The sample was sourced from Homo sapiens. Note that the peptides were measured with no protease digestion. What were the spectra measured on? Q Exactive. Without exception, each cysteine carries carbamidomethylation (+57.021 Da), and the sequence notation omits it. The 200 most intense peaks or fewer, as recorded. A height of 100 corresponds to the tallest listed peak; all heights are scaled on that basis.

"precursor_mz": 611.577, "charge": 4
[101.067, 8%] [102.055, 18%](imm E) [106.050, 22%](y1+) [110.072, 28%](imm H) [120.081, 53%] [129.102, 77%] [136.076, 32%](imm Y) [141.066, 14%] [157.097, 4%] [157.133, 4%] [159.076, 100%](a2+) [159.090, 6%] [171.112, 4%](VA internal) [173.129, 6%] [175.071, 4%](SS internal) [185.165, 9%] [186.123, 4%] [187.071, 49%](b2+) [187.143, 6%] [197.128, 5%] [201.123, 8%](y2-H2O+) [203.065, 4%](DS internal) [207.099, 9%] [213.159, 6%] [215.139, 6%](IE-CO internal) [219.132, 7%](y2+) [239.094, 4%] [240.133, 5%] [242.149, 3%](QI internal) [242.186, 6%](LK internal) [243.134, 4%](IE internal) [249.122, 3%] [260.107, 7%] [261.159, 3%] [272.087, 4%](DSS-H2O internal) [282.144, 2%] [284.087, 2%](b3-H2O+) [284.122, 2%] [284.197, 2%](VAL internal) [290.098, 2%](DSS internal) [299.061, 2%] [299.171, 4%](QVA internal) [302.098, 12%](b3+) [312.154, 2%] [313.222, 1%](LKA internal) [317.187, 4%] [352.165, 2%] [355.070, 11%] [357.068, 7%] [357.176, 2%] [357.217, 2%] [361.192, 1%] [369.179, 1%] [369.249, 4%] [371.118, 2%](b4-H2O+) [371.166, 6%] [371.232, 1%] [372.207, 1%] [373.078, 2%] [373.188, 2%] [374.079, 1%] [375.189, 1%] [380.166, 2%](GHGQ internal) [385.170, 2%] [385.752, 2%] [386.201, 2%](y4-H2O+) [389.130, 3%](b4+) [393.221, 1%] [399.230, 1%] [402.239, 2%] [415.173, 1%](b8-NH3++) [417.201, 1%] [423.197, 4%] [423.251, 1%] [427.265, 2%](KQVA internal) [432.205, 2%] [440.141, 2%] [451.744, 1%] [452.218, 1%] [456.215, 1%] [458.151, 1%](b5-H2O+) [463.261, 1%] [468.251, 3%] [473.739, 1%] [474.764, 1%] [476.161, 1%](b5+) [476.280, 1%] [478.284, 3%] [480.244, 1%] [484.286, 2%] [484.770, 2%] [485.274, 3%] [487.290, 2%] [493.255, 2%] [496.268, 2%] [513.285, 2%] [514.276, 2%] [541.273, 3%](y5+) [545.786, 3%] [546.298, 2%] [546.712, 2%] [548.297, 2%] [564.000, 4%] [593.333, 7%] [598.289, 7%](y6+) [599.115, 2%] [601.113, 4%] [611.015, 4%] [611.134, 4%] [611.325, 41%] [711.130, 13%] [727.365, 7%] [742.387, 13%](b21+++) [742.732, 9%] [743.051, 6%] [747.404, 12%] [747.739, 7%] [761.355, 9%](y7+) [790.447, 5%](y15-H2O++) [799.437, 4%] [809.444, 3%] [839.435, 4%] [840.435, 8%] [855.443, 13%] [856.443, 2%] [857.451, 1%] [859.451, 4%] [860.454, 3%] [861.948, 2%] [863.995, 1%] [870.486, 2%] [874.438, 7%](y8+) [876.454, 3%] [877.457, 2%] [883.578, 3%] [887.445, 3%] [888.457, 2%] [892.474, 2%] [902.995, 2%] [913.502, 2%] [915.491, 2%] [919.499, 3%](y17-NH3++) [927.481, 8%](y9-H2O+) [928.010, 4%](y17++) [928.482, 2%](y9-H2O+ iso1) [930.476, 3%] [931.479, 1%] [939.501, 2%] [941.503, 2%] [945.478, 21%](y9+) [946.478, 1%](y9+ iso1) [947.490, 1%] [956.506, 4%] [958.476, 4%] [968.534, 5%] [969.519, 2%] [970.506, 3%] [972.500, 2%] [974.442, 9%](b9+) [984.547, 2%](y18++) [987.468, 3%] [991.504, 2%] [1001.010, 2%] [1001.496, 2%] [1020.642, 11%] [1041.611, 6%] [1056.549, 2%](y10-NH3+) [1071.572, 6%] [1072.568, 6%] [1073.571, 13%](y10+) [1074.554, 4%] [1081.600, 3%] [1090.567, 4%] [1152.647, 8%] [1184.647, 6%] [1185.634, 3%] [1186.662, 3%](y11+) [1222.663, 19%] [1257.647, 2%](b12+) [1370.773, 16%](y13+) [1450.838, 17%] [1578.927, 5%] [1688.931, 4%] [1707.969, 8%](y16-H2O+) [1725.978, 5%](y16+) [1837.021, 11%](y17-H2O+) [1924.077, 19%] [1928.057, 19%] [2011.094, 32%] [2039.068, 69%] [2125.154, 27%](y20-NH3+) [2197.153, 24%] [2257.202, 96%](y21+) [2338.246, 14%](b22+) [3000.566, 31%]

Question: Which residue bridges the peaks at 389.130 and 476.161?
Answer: The spacing of 87.031 matches serine (S), whose residue mass is 87.032.

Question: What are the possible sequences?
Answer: DADSSIEKQVALLKALYGHGQIS - 99%